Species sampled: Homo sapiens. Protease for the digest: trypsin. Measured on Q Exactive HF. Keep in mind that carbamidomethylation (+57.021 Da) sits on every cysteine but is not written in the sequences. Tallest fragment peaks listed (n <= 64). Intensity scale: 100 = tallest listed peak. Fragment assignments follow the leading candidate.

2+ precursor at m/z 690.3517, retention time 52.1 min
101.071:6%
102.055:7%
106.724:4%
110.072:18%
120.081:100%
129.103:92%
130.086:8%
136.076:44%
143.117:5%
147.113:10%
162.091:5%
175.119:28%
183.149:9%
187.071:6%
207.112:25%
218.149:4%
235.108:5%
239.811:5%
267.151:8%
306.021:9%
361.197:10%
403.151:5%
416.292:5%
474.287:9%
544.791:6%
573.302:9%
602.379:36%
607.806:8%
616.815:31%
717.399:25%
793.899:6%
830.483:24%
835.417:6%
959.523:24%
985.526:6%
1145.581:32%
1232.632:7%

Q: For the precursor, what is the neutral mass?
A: Applying (m/z − 1.00728) × 2 yields 1378.689 Da.

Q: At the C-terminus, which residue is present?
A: It is arginine (R).

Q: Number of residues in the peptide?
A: Number of residues: 11.

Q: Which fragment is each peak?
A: y1 +R = 175.119; y2 +W = 361.197; y3 +L = 474.287; y4 +K = 602.379; y5 +D = 717.399; y6 +L = 830.483; y7 +E = 959.523; y8²⁺ +E = 544.791; y9 +G = 1145.581; y9²⁺ = 573.302; y10 +S = 1232.632; y10²⁺ = 616.815; b2 +FS = 235.108; y10-H2O²⁺ = 607.806; a2 = 207.112; int. GE = 187.071; immonium E = 102.055; immonium F = 120.081

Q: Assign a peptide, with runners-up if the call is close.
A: FSGEELDKLWR [99%]